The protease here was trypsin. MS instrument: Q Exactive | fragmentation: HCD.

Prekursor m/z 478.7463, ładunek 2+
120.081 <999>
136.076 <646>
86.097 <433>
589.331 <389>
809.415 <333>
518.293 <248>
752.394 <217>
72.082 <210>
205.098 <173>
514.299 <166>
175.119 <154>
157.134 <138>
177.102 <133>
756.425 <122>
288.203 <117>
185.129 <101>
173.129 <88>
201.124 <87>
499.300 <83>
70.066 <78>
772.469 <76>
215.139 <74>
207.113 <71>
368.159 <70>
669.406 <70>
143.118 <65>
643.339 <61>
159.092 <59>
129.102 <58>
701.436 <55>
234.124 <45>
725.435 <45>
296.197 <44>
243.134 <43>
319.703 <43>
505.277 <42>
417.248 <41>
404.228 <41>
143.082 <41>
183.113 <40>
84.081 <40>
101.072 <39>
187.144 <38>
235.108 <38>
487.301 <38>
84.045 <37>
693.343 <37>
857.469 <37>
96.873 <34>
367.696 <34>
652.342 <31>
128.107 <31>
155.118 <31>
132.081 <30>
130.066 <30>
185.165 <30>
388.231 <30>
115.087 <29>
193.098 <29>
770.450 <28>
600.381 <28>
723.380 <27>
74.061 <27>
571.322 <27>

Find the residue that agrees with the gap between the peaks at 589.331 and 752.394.
It works out to 163.063, which fits tyrosine (Y) (residue mass 163.063).

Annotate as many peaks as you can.
m/z 175.119: y1+ +R
m/z 288.203: y2+ +L
m/z 417.248: y3+ +E
m/z 518.293: y4+ +T
m/z 589.331: y5+ +A
m/z 752.394: y6+ +Y
m/z 809.415: y7+ +G
m/z 205.098: b2+ +FG
m/z 368.159: b3+ +Y
m/z 571.322: y5-H2O+
m/z 367.696: y6-H2O++
m/z 177.102: a2+
m/z 207.113: int. YA-CO
m/z 215.139: int. EL-CO
m/z 235.108: int. YA
m/z 243.134: int. EL
m/z 74.061: imm T
m/z 84.045: imm E-H2O
m/z 86.097: imm L/I
m/z 120.081: imm F
m/z 136.076: imm Y

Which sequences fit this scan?
FGYATELR
How sure: 0.99

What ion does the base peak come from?
Assignment for m/z 120.081: imm F, i.e. the immonium ion of phenylalanine.

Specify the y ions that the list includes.
y1, y2, y3, y4, y5, y6 and y7.

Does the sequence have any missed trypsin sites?
No site was missed.